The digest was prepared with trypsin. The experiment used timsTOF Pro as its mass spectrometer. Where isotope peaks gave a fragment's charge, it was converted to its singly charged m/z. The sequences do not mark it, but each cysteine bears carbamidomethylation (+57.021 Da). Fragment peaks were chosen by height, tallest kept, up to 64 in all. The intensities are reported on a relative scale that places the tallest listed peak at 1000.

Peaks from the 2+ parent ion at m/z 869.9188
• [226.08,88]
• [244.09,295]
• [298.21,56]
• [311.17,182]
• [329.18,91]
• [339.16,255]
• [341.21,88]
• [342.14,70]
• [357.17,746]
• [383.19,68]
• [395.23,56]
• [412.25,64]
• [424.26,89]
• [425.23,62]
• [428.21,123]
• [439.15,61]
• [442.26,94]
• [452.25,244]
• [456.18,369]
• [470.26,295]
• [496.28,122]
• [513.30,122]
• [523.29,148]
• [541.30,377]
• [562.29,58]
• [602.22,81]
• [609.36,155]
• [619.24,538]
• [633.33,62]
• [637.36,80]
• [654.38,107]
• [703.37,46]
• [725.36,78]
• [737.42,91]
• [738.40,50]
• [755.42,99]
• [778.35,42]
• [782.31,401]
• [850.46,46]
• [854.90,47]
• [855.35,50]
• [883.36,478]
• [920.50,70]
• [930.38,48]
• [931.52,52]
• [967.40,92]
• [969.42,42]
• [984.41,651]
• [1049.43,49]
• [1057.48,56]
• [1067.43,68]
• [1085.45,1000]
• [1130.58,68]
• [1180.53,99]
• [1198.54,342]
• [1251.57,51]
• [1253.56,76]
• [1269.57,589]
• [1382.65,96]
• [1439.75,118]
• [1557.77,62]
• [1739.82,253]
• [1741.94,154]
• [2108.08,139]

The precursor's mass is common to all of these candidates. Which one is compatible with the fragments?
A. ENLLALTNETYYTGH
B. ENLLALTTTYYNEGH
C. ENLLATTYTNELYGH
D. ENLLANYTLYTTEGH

The answer is B. Matches among the b and y ions: 11 for A, 16 for B, 7 for C and 8 for D.

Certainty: firm, 99%
Fragment annotation: 226.08 is b2-H2O | 244.09 is b2 | 298.21 is LLA internal | 329.18 is a3 | 339.16 is b3-H2O | 342.14 is y3 | 357.17 is b3 | 412.25 is NLLA internal | 439.15 is y4-NH3 | 442.26 is a4 | 452.25 is b4-H2O | 456.18 is y4 | 470.26 is b4 | 513.30 is a5 | 523.29 is b5-H2O | 541.30 is b5 | 602.22 is y5-NH3 | 619.24 is y5 | 637.36 is b6-NH3 | 654.38 is b6 | 737.42 is b7-H2O | 738.40 is b7-NH3 | 755.42 is b7 | 782.31 is y6 | 883.36 is y7 | 984.41 is y8 | 1067.43 is y9-H2O | 1085.45 is y9 | 1180.53 is y10-H2O | 1198.54 is y10 | 1251.57 is y11-H2O | 1269.57 is y11 | 1382.65 is y12